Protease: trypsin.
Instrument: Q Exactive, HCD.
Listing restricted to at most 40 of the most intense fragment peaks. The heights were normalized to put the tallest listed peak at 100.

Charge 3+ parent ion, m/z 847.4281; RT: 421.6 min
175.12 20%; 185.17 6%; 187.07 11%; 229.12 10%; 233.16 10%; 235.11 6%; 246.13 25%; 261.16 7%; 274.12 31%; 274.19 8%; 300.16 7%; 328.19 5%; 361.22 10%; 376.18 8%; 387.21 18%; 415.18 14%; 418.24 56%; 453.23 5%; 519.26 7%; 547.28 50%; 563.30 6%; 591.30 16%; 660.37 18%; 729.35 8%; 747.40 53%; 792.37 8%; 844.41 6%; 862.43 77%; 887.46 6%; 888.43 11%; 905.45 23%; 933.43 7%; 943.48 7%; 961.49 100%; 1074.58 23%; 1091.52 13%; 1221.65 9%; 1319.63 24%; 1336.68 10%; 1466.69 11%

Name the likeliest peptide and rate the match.
C(+57.02)LIGFSNIGELDFIVDSIEGSVR
Posterior probability: 99%

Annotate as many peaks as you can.
m/z 961.49: y9+
m/z 862.43: y8+
m/z 418.24: y4+
m/z 747.40: y7+
m/z 547.28: y5+
m/z 274.12: b2+
m/z 246.13: a2+
m/z 1319.63: b12+
m/z 1074.58: y10+
m/z 905.45: b8+
m/z 175.12: y1+
m/z 660.37: y6+
m/z 387.21: b3+
m/z 591.30: b5+
m/z 415.18: internal GELD
m/z 1091.52: b10+
m/z 888.43: b8-NH3+
m/z 187.07: internal GE
m/z 1466.69: b13+
m/z 233.16: internal FI-CO
m/z 229.12: internal LD
m/z 1336.68: y12+
m/z 361.22: y3+
m/z 1221.65: y11+
m/z 792.37: b7+
m/z 376.18: internal LDF
m/z 274.19: y2+
m/z 300.16: internal IGE
m/z 943.48: y9-H2O+
m/z 261.16: internal FI
m/z 563.30: a5+
m/z 235.11: internal FS
m/z 844.41: y8-H2O+
m/z 328.19: internal IVD